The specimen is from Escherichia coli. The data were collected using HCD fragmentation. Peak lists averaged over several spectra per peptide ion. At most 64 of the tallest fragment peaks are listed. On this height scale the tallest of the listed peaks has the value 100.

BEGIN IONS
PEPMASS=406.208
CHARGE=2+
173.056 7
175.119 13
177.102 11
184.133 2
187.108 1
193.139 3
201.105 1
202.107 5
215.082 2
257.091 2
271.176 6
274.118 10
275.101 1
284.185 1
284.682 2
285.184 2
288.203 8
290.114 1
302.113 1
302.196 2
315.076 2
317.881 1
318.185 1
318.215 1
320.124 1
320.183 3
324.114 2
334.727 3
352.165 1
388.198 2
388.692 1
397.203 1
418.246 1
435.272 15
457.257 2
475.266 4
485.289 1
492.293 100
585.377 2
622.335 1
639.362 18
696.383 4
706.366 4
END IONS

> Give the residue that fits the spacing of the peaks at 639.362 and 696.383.
The separation is 57.021, consistent with glycine (G) at residue mass 57.021.

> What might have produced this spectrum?
DGFGFLR (prob. 99%)

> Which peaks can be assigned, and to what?
mz,ion
175.119,y1 +R
288.203,y2 +L
435.272,y3 +F
492.293,y4 +G
639.362,y5 +F
320.183,y5++
696.383,y6 +G
173.056,b2 +DG
320.124,b3 +F
271.176,y2-NH3
418.246,y3-NH3
475.266,y4-NH3
622.335,y5-NH3
302.113,b3-H2O
397.203,prec-H2O++
318.185,int(GFL)
352.165,int(FGF)

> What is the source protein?
Transcription termination factor Rho (rho, P0AG30), residues 60 to 66.

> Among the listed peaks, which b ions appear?
b2 and b3.

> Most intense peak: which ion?
m/z 492.293 corresponds to y4, i.e. the last 4 residues (GFLR), charge 1+.